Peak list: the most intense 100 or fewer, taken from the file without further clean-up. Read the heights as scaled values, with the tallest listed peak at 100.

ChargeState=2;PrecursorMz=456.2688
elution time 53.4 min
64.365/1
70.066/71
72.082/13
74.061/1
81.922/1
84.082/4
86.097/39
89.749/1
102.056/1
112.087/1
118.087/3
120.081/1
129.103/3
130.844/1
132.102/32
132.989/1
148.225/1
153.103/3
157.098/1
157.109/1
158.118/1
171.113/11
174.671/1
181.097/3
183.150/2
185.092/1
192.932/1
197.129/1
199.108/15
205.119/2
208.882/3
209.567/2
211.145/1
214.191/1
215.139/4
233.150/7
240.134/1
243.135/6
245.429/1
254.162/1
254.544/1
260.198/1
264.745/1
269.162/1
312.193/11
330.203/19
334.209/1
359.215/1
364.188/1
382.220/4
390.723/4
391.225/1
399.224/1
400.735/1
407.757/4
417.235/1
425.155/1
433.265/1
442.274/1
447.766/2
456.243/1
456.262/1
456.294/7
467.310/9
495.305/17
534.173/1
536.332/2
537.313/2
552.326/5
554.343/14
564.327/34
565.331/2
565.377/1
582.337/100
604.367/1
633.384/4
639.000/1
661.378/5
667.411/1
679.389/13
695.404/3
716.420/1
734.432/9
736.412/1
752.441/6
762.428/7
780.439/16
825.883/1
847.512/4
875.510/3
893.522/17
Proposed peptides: {"RPAGLSPTL": "99%"}
Mods: none
Chemical formula: C40H70N12O12
Calculated mass: 910.5236 Da
From protein: Transcription cofactor vestigial-like protein 4 (VGLL4, Q14135)
Species: Homo sapiens
Observed mass: 910.523 Da
Interpreted peaks: 132.102 = y1; 233.150 = y2; 330.203 = y3; 417.235 = y4; 254.162 = b2; 382.220 = b4; 495.305 = b5; 582.337 = b6; 679.389 = b7; 780.439 = b8; 390.723 = b8^2; 215.139 = y2-18; 312.193 = y3-18; 399.224 = y4-18; 564.327 = b6-18; 661.378 = b7-18; 762.428 = b8-18; 467.310 = a5; 554.343 = a6; 752.441 = a8; 157.098 = int. SP-28; 171.113 = int. GL; 181.097 = int. PT-18; 185.092 = int. SP; 199.108 = int. PT; 70.066 = imm(P); 74.061 = imm(T); 86.097 = imm(L/I); 112.087 = imm(R-17); 391.225 = b8^2 13C; 565.331 = b6-18 13C

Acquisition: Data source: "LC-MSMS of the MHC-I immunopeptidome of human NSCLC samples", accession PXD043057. Organism of origin: Homo sapiens. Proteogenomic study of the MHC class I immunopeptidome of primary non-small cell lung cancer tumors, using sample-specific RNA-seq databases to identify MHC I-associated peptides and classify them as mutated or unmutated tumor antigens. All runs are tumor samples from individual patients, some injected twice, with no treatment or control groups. Recorded for this sample: material: lung tumor tissue; clinical group: non-small cell lung carcinoma; extract: MHC class I immunoprecipitation (W6/32), eluted peptides. Digestion: none; peptides measured without protease treatment. The mass spectrometer used for acquisition was orbitrap.